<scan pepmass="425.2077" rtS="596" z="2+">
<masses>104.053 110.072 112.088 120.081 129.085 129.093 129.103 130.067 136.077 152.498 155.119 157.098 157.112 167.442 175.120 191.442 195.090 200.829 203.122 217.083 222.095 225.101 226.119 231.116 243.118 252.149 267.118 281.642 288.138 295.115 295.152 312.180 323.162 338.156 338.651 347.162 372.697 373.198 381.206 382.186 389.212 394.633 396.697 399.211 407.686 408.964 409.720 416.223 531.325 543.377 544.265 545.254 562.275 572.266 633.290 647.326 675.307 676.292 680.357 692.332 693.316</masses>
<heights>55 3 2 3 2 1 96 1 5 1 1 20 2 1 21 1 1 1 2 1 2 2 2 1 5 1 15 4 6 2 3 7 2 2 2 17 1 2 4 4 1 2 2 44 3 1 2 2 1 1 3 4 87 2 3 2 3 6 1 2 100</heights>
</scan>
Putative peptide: GVMYSHR [0.99]
Mods: none
Chemical formula: C36H56N12O10S
Precursor error: +5.3 ppm
Explained intensity: 89%
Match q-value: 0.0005
Protein: Long-chain-fatty-acid--CoA ligase (GFC01_02135, A0A6N7IP42)
Marked peaks: {"M immonium": 104.05, "H immonium": 110.07, "R-NH3 immonium": 112.09, "a2": 129.10, "Y immonium": 136.08, "b2": 157.10, "y1": 175.12, "internal VM-CO": 203.12, "internal SH": 225.10, "internal VM": 231.12, "internal MY-CO": 267.12, "y4^2": 281.64, "b3": 288.14, "internal MY": 295.12, "y2-NH3": 295.15, "y2": 312.18, "y5-NH3^2": 338.65, "y5^2": 347.16, "y3-NH3": 382.19, "y6^2": 396.70, "y3": 399.21, "y4-H2O": 544.27, "y4-NH3": 545.25, "y4": 562.28, "y5-H2O": 675.31, "y5-NH3": 676.29, "y5": 693.32}

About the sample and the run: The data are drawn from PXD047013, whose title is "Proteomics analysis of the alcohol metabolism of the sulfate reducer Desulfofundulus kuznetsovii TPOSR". The sample material stems from Desulfofundulus sp. TPOSR. Sample details: strain: TPOSR (DSM 110707); genome: GCF_011393055.1; material: cells; treatment: lactate (20 mM) as electron donor; time: mid-exponential phase. Protease used: trypsin. Fragmentation: HCD; instrument: Orbitrap Exploris 480.